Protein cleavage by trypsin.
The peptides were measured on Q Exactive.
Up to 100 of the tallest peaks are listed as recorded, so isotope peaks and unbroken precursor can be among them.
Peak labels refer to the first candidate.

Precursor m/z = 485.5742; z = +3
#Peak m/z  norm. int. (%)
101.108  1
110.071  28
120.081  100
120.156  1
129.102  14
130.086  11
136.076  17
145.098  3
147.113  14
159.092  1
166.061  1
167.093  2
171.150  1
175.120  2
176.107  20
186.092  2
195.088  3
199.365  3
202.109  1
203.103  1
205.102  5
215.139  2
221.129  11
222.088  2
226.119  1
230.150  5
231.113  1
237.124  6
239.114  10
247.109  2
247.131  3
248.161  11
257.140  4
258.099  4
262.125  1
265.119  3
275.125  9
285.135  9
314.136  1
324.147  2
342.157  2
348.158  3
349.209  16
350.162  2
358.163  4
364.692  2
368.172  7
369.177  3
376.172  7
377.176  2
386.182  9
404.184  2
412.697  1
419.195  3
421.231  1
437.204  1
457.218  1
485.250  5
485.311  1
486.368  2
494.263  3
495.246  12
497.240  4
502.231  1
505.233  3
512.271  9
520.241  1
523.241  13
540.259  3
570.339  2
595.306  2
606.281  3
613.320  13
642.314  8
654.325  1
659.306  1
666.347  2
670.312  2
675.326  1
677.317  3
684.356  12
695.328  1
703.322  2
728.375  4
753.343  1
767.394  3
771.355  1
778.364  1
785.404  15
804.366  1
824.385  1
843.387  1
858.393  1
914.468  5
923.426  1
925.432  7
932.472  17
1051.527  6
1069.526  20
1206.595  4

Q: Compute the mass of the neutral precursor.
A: A neutral mass of 1453.701 Da follows from (m/z − 1.00728) × 3.

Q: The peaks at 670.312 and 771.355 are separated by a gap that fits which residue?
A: The spacing of 101.043 matches threonine (T), whose residue mass is 101.048.

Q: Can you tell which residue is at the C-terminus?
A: It is lysine (K).

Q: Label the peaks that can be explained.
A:
  147.113 y1 +K
  248.161 y2 +T
  349.209 y3 +T
  512.271 y4 +Y
  613.320 y5 +T
  684.356 y6 +A
  785.404 y7 +T
  932.472 y8 +F
  1069.526 y9 +H
  1206.595 y10 +H
  654.325 y11^2 +T
  386.182 b3 +FTH
  523.241 b4 +H
  262.125 b4^2
  670.312 b5 +F
  771.355 b6 +T
  129.102 y1-H2O
  130.086 y1-NH3
  230.150 y2-H2O
  494.263 y4-H2O
  495.246 y4-NH3
  595.306 y5-H2O
  666.347 y6-H2O
  767.394 y7-H2O
  914.468 y8-H2O
  1051.527 y9-H2O
  231.113 b2-H2O
  368.172 b3-H2O
  505.233 b4-H2O
  753.343 b6-H2O
  824.385 b7-H2O
  412.697 b7-H2O^2
  925.432 b8-H2O
  221.129 a2
  642.314 a5
  203.103 internal TT
  237.124 internal TY-CO
  239.114 internal TH
  247.109 internal TY-H2O
  247.131 internal HH-CO
  257.140 internal HF-CO
  265.119 internal TY
  275.125 internal HH
  285.135 internal HF
  358.163 internal THH-H2O
  376.172 internal THH
  437.204 internal TATY
  457.218 internal HFTA
  101.108 immonium K
  110.071 immonium H
  120.081 immonium F
  136.076 immonium Y
  369.177 b3-H2O+i
  377.176 internal THH+i

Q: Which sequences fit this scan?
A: {"FTHHFTATYTTK": 0.99}

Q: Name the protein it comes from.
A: Lipoprotein (FUT82_08365, A0AAE6M7M4, Treponema phagedenis), residues 337 to 348 (shared; other genes: 1).

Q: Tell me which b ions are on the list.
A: b3, b4, b5 and b6.

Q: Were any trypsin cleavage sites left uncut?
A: The peptide contains none.